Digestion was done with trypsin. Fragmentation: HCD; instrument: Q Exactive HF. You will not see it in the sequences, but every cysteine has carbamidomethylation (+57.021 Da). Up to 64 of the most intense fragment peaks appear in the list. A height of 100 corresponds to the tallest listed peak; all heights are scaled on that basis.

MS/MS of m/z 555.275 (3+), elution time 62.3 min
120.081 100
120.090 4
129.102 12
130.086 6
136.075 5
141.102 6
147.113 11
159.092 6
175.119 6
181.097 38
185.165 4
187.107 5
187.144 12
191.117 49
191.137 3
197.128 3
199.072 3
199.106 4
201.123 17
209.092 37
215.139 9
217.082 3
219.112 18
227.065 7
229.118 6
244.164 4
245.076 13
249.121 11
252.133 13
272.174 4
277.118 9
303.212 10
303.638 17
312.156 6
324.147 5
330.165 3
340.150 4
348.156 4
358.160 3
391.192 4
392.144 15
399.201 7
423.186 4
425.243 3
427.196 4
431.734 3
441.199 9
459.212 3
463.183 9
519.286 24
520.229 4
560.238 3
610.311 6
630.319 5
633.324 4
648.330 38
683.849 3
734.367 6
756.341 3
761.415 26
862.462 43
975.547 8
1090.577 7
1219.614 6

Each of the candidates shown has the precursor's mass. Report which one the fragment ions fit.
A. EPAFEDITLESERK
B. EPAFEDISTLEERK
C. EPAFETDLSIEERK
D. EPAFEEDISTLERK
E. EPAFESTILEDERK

A, sequence EPAFEDITLESERK. How many b and y ions does each candidate match? 12 for A, 9 for B, 7 for C, 6 for D and 6 for E.

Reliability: secure
Peak identities: imm(F) = 120.081, y1-H2O = 129.102, y1-NH3 = 130.086, y1 = 147.113, internal-IT-CO = 187.144, internal-AF-CO = 191.117, internal-IT-H2O = 197.128, internal-ES-H2O = 199.072, a2 = 199.106, internal-DI-CO = 201.123, b2-H2O = 209.092, internal-IT = 215.139, internal-ES = 217.082, internal-AF = 219.112, internal-ED-H2O = 227.065, internal-DI = 229.118, internal-ED = 245.076, internal-FE-CO = 249.121, internal-FE = 277.118, y2 = 303.212, internal-DIT-H2O = 312.156, internal-DIT = 330.165, internal-EDI-H2O = 340.150, internal-AFE = 348.156, internal-EDI = 358.160, internal-FED = 392.144, b4-H2O = 427.196, y7 2+ = 431.734, internal-AFED = 463.183, y4 = 519.286, internal-PAFED = 560.238, y10 2+ = 610.311, y5-H2O = 630.319, y5 = 648.330, y11 2+ = 683.849, y6 = 761.415, y7 = 862.462, y8 = 975.547, y9 = 1090.577, y10 = 1219.614